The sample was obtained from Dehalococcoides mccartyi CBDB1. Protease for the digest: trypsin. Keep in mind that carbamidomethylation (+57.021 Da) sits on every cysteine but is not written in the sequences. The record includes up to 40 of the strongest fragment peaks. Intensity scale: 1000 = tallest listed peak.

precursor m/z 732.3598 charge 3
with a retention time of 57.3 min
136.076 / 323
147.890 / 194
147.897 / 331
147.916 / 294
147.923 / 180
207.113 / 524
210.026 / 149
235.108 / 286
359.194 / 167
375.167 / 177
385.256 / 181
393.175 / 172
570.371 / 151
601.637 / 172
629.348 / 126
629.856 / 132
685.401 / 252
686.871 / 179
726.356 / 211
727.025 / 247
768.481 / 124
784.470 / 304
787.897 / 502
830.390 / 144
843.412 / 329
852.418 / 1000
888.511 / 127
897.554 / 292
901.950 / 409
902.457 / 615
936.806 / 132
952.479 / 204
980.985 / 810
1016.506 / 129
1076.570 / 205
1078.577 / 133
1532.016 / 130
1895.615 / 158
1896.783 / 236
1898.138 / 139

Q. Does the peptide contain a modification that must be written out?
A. No.

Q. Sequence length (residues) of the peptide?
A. 20 residues in total.

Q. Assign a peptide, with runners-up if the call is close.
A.
- YAGTVESDDCSIIVDGKPIR	high

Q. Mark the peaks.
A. 136.076 -> imm. Y; 207.113 -> a2; 235.108 -> b2; 375.167 -> b4-H2O; 385.256 -> y3; 393.175 -> b4; 570.371 -> y5; 629.348 -> y11^2; 629.856 -> y11^2 13C; 685.401 -> y6; 686.871 -> y12^2; 726.356 -> precursor-H2O^3; 784.470 -> y7; 787.897 -> y14^2; 843.412 -> y15-H2O^2; 852.418 -> y15^2; 897.554 -> y8; 901.950 -> y16^2; 902.457 -> y16^2 13C; 952.479 -> y17^2; 980.985 -> y18^2; 1016.506 -> y19^2

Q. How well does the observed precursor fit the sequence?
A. Calculated m/z 732.3598 implies an error of 0.0 ppm.